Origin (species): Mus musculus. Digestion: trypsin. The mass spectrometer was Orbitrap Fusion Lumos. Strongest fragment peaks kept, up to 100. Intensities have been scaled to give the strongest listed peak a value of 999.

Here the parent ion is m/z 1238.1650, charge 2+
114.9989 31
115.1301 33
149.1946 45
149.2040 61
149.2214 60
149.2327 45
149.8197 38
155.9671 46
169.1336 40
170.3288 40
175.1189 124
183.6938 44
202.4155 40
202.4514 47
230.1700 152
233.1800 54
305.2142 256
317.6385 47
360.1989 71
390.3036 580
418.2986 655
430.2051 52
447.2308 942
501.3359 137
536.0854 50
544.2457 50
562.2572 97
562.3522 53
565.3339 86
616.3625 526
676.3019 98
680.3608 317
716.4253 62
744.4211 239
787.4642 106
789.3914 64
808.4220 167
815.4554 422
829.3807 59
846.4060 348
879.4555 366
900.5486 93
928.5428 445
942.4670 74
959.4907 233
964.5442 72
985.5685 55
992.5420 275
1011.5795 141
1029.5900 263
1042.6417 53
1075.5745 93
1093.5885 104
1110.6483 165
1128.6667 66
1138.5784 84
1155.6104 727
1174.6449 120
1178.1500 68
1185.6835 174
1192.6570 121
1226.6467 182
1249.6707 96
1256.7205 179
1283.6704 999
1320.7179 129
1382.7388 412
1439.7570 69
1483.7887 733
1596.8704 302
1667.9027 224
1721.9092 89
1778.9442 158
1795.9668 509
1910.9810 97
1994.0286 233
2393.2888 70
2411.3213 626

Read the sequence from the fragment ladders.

Precursor m/z 1238.1650 at 2+ works out to 2474.315 Da neutral mass.

y series, reading in from the C-terminus, initial value water plus a proton (19.018):
y1 175.1189: +156.1011 = R
y(n) 360.1989: +185.0800 = maybe A + N, or G + Q; order not shown
y(n) 447.2308: +87.0319 = S
y(n) 562.2572: +115.0264 = D
y(n) 676.3019: +114.0447 = N
y(n) 789.3914: +113.0895 = L/I
y(n) 846.4060: +57.0146 = G
y(n) 959.4907: +113.0847 = L/I
y(n) 1155.6104: +196.1197 = maybe P + V; order not shown
y(n) 1226.6467: +71.0363 = A
y(n) 1283.6704: +57.0237 = G
y(n) 1382.7388: +99.0684 = V
y(n) 1483.7887: +101.0499 = T
y(n) 1596.8704: +113.0817 = L/I
y(n) 1667.9027: +71.0323 = A
y(n) 1795.9668: +128.0641 = Q
y(n) 1910.9810: +115.0142 = D
Taking the last y ion from MH+ leaves 564.34 = maybe F + L/I, or L/I + M(+15.99), or P + Y, after taking off the terminal +304.21; order not shown

b ladder, starting at 1.007 for a proton, read from the N-terminus:
b1 418.2986: +417.2913 = L/I with the terminal +304.21
b2 565.3339: +147.0353 = M(+15.99)
b3 680.3608: +115.0269 = D
b4 808.4220: +128.0612 = Q
b5 879.4555: +71.0335 = A
b6 992.5420: +113.0865 = L/I
b7 1093.5885: +101.0465 = T
b8 1192.6570: +99.0685 = V
b9 1249.6707: +57.0137 = G
b10 1320.7179: +71.0472 = A

These steps get as far as [TMTpro]-LM[Oxidation]DQALTVGA<gap 196.1197>LGLNDS<gap 185.0800>R, leaving the gaps open. Read L as L or I.

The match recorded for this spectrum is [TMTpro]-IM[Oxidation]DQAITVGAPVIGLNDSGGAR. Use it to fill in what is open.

The gap of 196.1197 is PV, calculated 196.121.
The gap of 185.0800 is GGA, calculated 185.080.
The peptide's calculated mass is 2474.312 Da.

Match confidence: very strong
Ions assigned: {"y14": 1283.6704, "y5": 447.2308, "y16": 1483.7887, "y12": 1155.6104, "b1": 418.2986, "a1": 390.3036, "b3-CH4SO": 616.3625, "y19": 1795.9668, "b6-CH4SO": 928.5428, "b5-CH4SO": 815.4554, "y15": 1382.7388, "b5": 879.4555, "y9": 846.4060, "b3": 680.3608, "y17": 1596.8704, "b6": 992.5420, "b7-CH4SO": 1029.5900, "whole tag": 305.2142, "b4-CH4SO": 744.4211, "y10": 959.4907, "y21-CH4SO": 1994.0286, "y18": 1667.9027, "y13": 1226.6467, "b10-CH4SO": 1256.7205, "b9-CH4SO": 1185.6835, "b4": 808.4220, "y19-NH3": 1778.9442, "b2-CH4SO": 501.3359, "b10": 1320.7179, "y1": 175.1189, "b8": 1192.6570, "b8-H2O": 1174.6449, "b7": 1093.5885, "y7": 676.3019, "y20": 1910.9810, "y6": 562.2572, "b9": 1249.6707, "b7-H2O": 1075.5745, "b2": 565.3339, "y12-NH3": 1138.5784, "y10-NH3": 942.4670, "a6": 964.5442, "y4": 360.1989, "y8": 789.3914, "y9-NH3": 829.3807, "y5-NH3": 430.2051, "y6-H2O": 544.2457}